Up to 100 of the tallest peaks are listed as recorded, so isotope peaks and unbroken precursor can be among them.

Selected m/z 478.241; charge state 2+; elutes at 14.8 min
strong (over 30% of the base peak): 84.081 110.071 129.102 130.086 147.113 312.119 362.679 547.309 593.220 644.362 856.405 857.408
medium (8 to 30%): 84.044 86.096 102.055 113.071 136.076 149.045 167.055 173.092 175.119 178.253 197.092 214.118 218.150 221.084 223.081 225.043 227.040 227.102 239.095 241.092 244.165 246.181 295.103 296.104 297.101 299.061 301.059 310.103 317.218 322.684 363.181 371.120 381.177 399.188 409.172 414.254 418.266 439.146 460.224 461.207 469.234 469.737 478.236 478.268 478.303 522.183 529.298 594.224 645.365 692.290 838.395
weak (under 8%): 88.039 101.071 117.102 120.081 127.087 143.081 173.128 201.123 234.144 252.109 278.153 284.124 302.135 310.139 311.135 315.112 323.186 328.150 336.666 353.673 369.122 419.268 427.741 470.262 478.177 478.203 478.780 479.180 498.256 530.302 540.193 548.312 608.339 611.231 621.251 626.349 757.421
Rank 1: VN(-17.03)DPETAVK
Confidence in the match: possible, 55%
Neutral mass: 954.467 Da
Peak labels: 856.405 [y8], 147.113 [y1], 644.362 [y6], 129.102 [y1-H2O], 130.086 [y1-NH3], 857.408 [y8 isotope], 547.309 [y5], 312.119 [b3], 84.081 [imm K-NH3], 418.266 [y4], 645.365 [y6 isotope], 381.177 [a4], 529.298 [y5-H2O], 322.684 [y6²⁺], 317.218 [y3], 478.236 [parent²⁺], 246.181 [y2], 469.234 [parent-H2O²⁺], 439.146 [internal-N(-17.03)DPE], 692.290 [b7-H2O], 197.092 [b2], 838.395 [y8-H2O], 409.172 [b4], 469.737 [parent-H2O²⁺ isotope], 399.188 [internal-PETA], 102.055 [imm E], 310.103 [internal-N(-17.03)DP], 84.044 [imm E-H2O], 284.124 [a3], 498.256 [internal-PETAV], 548.312 [y5 isotope], 328.150 [internal-PET], 88.039 [imm D], 302.135 [internal-ETA], 626.349 [y6-H2O], 530.302 [y5-H2O isotope], 621.251 [b6-H2O], 323.186 [y6²⁺ isotope], 310.139 [internal-PET-H2O], 201.123 [y4-NH3²⁺], 419.268 [y4 isotope]

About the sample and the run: The sample originates from Homo sapiens. Sample conditions: material: cell lysate affinity pull-down; extract: anti-HA pull-down. The proteins underwent trypsin digestion. Instrument: Orbitrap Fusion Lumos, HCD.